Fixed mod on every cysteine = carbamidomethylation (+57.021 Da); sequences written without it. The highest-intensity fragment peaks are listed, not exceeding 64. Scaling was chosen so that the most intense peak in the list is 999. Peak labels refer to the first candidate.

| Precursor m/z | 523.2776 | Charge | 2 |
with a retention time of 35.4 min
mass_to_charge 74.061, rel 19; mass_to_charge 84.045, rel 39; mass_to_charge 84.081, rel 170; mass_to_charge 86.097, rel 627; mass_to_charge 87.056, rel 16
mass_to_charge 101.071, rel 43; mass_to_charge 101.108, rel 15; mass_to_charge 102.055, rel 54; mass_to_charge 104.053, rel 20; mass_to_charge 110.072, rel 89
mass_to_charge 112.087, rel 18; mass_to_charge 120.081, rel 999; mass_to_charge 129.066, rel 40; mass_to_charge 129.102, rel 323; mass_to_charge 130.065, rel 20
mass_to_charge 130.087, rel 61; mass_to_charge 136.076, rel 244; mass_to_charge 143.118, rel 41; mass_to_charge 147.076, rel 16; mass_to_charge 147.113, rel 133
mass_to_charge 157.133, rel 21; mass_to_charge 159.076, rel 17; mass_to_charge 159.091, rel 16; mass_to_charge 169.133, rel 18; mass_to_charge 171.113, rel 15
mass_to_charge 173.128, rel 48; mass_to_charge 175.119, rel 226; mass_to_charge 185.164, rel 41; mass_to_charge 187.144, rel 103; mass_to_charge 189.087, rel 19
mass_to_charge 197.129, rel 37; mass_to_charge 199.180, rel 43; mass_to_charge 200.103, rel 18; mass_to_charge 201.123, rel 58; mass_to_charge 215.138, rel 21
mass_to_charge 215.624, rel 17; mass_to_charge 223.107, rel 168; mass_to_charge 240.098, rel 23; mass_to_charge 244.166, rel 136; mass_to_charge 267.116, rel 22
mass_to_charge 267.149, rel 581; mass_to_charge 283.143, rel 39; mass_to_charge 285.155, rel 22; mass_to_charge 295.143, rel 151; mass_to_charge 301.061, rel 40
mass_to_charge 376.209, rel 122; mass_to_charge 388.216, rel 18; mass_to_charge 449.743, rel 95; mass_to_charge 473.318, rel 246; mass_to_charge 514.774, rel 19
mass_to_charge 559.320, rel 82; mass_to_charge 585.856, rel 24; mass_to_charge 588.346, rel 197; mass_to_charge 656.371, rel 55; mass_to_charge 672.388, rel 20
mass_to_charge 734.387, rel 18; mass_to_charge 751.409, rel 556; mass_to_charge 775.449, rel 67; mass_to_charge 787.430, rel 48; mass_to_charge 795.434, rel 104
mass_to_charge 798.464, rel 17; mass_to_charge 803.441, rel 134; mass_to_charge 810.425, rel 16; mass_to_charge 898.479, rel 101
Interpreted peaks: 175.119: y1, 473.318: y4, 588.346: y5, 751.409: y6, 376.209: y6^2+, 898.479: y7, 449.743: y7^2+, 295.143: b2, 734.387: y6-NH3, 267.149: a2, 143.118: internal-GL-CO, 171.113: internal-GL, 84.081: imm K-NH3, 86.097: imm L/I, 101.108: imm K, 112.087: imm R-NH3, 120.081: imm F, 136.076: imm Y
Possible identities:
- FFYDGLKR [0.99]
Chemical formula: C51H72N12O12; Calculated mass: 1044.5393 Da; Precursor error: +1.3 ppm; Matched intensity: 65%; Bond coverage: 5 of 7; Order taken from the database: G5-K7

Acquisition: Digestion protease: trypsin. MS/MS acquired on Q Exactive HF.